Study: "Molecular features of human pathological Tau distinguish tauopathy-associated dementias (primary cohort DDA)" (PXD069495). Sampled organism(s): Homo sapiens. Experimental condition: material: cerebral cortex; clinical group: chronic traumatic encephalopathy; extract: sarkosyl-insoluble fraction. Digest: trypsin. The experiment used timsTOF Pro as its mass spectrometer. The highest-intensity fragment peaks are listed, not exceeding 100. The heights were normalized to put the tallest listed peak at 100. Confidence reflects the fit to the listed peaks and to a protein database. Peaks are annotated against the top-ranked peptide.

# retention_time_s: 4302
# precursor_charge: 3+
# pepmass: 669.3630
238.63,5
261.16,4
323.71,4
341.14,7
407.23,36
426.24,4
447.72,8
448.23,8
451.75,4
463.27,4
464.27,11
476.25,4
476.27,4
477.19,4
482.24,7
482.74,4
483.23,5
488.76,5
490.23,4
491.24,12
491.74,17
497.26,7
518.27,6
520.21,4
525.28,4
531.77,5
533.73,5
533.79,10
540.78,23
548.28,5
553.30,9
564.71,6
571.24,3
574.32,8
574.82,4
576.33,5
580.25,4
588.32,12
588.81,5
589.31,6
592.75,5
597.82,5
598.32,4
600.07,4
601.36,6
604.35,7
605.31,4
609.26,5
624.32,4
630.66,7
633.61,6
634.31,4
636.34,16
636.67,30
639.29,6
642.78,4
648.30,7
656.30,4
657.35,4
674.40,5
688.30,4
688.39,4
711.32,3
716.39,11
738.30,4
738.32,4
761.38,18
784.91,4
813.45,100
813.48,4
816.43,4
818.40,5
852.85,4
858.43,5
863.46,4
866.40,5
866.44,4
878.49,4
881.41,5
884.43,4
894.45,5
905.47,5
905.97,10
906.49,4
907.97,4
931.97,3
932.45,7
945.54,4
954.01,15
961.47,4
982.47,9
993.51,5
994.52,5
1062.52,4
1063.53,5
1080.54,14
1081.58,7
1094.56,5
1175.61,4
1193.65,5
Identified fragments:
mz,ion
261.16,y2 +NK
601.36,y5 +QLV
716.39,y6 +D
813.45,y7 +P
407.23,y7^2+
784.91,y14^2+
905.47,y17^2+ +LAG
954.01,y18^2+ +P
636.34,y18^3+
674.40,b7
878.49,b9 +GF
993.51,b10 +D
497.26,b10^2+
1080.54,b11 +S
540.78,b11^2+
1193.65,b12 +L
1062.52,b11-H2O
531.77,b11-H2O^2+
1175.61,b12-H2O
588.32,b12-H2O^2+
341.14,int(PDQ)
553.30,int(PDQLV)
636.67,y18^3+ M+1
994.52,b10 M+1
1063.53,b11-H2O M+1
Best match: VPLAGHVGFDSLPDQLVNK
Estimated confidence: confident
Mods: none; Monoisotopic mass: 2005.0633 Da; Precursor error: +1.9 ppm; Matched intensity: 45%; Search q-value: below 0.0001; Protein: Septin-6 (SEPTIN6, Q14141); Residues: 17-35; Taxon: Homo sapiens; Neutral mass: 2005.067 Da; Termini: one end was not made by the enzyme; Order taken from the database: L3-G5, H6-V7, G8-F9, Q15-V17, N18-K19